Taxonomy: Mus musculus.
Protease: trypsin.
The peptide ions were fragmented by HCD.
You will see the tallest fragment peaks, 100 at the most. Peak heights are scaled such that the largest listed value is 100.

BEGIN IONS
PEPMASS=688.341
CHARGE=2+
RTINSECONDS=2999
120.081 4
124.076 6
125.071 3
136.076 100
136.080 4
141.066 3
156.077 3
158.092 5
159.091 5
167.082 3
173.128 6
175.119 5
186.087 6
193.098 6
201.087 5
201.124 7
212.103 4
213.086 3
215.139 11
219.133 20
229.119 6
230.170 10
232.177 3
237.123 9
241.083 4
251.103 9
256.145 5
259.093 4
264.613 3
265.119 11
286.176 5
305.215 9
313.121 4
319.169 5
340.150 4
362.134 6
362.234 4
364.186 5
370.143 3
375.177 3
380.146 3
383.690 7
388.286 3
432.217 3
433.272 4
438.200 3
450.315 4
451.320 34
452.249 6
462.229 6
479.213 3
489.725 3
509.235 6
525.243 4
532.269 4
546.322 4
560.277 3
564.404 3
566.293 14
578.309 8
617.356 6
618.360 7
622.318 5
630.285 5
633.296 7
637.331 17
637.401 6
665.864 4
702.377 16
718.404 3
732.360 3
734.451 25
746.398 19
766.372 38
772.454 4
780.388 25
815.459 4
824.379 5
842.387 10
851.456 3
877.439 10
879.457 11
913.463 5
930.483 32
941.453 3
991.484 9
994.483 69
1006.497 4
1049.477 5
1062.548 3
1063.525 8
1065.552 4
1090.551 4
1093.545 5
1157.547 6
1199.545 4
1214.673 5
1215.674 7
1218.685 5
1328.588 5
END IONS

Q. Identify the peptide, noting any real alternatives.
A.
  [TMTpro]-M[Oxidation]NAELDYTV [0.99]

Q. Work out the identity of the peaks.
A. 136.076 = Imm-Y | 201.124 = y2-H2O | 219.133 = y2 | 305.215 = whole tag | 362.134 = DYT-H2O internal | 364.186 = y3-H2O | 380.146 = DYT internal | 452.249 = b1 | 479.213 = y4-H2O | 566.293 = b2 | 637.331 = b3 | 702.377 = b4-CH4SO | 766.372 = b4 | 815.459 = b5-CH4SO | 851.456 = a5 | 879.457 = b5 | 930.483 = b6-CH4SO | 994.483 = b6 | 1093.545 = b7-CH4SO | 1157.547 = b7

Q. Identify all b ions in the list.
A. b1, b2, b3, b4, b5, b6 and b7.

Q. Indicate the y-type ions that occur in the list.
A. y2.